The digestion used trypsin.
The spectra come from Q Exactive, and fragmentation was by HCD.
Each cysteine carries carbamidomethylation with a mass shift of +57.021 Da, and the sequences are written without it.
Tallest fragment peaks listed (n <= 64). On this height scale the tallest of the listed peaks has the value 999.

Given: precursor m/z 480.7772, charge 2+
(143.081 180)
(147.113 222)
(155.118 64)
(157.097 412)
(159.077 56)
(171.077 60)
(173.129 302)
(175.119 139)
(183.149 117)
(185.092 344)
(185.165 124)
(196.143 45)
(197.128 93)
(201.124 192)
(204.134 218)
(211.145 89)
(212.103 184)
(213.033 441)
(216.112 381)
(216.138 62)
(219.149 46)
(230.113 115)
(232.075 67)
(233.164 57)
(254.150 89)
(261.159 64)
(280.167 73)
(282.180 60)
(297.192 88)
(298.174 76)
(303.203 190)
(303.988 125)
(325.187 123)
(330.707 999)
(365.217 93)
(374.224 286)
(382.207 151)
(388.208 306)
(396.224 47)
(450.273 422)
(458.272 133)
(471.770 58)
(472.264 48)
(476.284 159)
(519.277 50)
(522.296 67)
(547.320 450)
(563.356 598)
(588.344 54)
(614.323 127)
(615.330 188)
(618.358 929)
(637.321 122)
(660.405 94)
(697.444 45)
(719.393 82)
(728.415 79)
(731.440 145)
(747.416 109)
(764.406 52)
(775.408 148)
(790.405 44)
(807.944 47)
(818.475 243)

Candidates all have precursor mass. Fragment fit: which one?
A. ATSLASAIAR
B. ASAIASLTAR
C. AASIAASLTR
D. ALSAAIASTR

C

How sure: high
Explained peaks:
175.12 → y1
476.28 → y4
547.32 → y5
618.36 → y6
731.44 → y7
818.48 → y8
143.08 → b2
230.11 → b3
458.27 → y4-H2O
212.10 → b3-H2O
325.19 → b4-H2O
396.22 → b5-H2O
471.77 → parent-H2O(2+)
472.26 → parent-NH3(2+)